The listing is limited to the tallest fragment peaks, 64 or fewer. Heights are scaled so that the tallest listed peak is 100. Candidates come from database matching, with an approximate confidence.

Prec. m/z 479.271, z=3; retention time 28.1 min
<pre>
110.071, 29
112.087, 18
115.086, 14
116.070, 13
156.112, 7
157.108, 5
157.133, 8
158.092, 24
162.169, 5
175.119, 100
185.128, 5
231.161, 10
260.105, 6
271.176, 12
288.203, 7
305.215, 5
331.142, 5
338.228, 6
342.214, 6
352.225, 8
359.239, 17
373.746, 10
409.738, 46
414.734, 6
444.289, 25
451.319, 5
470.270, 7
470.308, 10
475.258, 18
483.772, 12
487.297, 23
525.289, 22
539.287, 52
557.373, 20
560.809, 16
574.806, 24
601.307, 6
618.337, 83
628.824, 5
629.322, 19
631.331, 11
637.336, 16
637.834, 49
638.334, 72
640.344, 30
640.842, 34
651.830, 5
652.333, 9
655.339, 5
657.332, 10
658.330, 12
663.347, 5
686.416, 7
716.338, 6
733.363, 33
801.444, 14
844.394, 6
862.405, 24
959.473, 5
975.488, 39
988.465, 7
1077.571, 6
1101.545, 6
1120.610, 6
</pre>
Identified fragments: 175.119 (y1); 288.203 (y2); 359.239 (y3); 487.297 (y4); 618.337 (y5); 733.363 (y6); 862.405 (y7); 975.488 (y8); 231.161 (b1++); 352.225 (b3++); 409.738 (b4++); 475.258 (b5++); 1077.571 (b6); 539.287 (b6++); 574.806 (b7++); 157.108 (y1-H2O); 158.092 (y1-NH3); 271.176 (y2-NH3); 342.214 (y3-NH3); 470.270 (y4-NH3); 601.307 (y5-NH3); 716.338 (y6-NH3); 844.394 (y7-H2O); 557.373 (b2-NH3); 686.416 (b3-NH3); 801.444 (b4-NH3); 157.133 (internal AL-CO); 185.128 (internal AL); 260.105 (internal MQ); 331.142 (internal MQA); 112.087 (imm R-NH3); 305.215 (intact tag)
Top candidate: (+304.21)-RLEDMQALR
How sure: 99%
Elemental formula: C54[13C]7H107N17[15N]2O18S
Explained intensity: 57%
Protein match: Misshapen-like kinase 1 (MINK1, Q8N4C8)
Protein's organism: Homo sapiens

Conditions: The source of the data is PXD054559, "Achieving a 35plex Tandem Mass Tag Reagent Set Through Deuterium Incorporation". Sample from Homo sapiens. Recorded for this sample: material: cells. For digestion, trypsin was used. Fragmentation used: HCD.